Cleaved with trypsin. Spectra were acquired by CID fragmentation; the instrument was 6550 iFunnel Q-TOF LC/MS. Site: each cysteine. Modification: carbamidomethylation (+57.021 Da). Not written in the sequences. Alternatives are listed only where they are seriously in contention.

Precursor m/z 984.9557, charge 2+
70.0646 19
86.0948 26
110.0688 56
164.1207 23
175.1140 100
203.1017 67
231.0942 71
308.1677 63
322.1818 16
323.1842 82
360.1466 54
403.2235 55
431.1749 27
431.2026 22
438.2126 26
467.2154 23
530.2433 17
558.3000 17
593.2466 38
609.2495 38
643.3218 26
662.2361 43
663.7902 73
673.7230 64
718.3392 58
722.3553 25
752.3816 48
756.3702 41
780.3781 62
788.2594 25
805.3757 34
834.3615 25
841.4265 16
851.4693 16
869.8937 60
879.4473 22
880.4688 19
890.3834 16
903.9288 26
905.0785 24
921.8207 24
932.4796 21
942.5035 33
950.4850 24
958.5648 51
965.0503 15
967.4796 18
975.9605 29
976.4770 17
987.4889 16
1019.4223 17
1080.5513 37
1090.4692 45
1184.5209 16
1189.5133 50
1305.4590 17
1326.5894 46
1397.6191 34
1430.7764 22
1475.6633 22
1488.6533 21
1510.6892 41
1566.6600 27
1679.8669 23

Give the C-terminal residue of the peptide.
Arginine (R).

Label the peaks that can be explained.
y1: 175.1140
y3: 403.2235
y6: 718.3392
y8: 890.3834
y9: 1019.4223
y10: 1090.4692
y11: 1189.5133
y12: 1326.5894
y12++: 663.7902
y13: 1397.6191
y14: 1510.6892
y15++: 805.3757
y16++: 869.8937
b2: 231.0942
b3: 360.1466
b6: 643.3218
b7: 780.3781
b8: 879.4473
b9: 950.4850
b15: 1566.6600
b9-H2O: 932.4796
a2: 203.1017
a7: 752.3816
p-H2O++: 975.9605
internal AHV: 308.1677
internal IAH: 322.1818
immonium L/I: 86.0948
immonium H: 110.0688

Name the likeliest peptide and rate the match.
TEEVIAHVAEGDAEDIN[Deamidated]R
How sure: 0.98

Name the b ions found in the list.
b2, b3, b6, b7, b8, b9 and b15.

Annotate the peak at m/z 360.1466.
mz=360.1466; ion=b3; description=the first 3 residues (TEE), charge 1+

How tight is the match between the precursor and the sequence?
Theory gives m/z 984.9609; the error is then -5.3 ppm.

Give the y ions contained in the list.
y1, y3, y6, y8, y9, y10, y11, y12, y13, y14, y15 and y16.